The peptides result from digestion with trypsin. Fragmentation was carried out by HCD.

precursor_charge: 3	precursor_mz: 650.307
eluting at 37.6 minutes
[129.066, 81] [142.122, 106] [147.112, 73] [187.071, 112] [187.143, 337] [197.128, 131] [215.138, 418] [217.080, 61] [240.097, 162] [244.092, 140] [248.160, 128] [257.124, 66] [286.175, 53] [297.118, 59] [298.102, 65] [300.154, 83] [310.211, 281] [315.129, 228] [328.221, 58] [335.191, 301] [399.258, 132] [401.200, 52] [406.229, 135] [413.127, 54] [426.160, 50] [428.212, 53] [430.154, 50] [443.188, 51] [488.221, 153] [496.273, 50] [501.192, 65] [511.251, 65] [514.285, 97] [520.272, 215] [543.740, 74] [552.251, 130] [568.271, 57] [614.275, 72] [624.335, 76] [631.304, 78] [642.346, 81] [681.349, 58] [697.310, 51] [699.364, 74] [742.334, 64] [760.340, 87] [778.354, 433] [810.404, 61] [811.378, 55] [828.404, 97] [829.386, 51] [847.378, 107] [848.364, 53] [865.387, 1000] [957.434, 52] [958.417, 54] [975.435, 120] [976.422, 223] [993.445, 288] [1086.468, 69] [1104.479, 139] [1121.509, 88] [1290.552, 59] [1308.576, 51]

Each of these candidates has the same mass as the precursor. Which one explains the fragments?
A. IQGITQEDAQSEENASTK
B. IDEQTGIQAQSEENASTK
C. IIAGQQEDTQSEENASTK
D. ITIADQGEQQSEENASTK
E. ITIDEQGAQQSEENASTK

The answer is D. Tally of matched b and y ions: 9 for A, 8 for B, 8 for C, 16 for D and 12 for E.

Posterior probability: 0.99
Annotated peaks: 865.39 -> y8, 778.35 -> y7, 215.14 -> b2, 187.14 -> a2, 335.19 -> y3, 993.45 -> y9, 310.21 -> b3-H2O, 315.13 -> internal-ADQ, 976.42 -> y9-NH3, 520.27 -> y5, 488.22 -> y9-H2O^2+, 244.09 -> internal-DQ, 1104.48 -> y10-NH3, 406.23 -> y4, 399.26 -> b4, 197.13 -> b2-H2O, 552.25 -> y10-H2O^2+, 248.16 -> y2, 975.44 -> y9-H2O, 187.07 -> internal-AD, 847.38 -> y8-H2O, 514.29 -> b5, 828.40 -> b8, 1121.51 -> y10, 760.34 -> y7-H2O, 300.15 -> internal-IAD, 642.35 -> b6, 631.30 -> y6-H2O, 624.34 -> b6-H2O, 699.36 -> b7, 147.11 -> y1, 257.12 -> internal-QQ, 810.40 -> b8-H2O, 217.08 -> internal-SE, 1290.55 -> y12-NH3, 328.22 -> b3, 681.35 -> b7-H2O, 811.38 -> b8-NH3, 286.18 -> internal-TIA, 848.36 -> y8-NH3, 428.21 -> internal-IADQ, 401.20 -> internal-TIAD, 443.19 -> internal-QGEQ, 430.15 -> internal-DQGE, 496.27 -> b5-H2O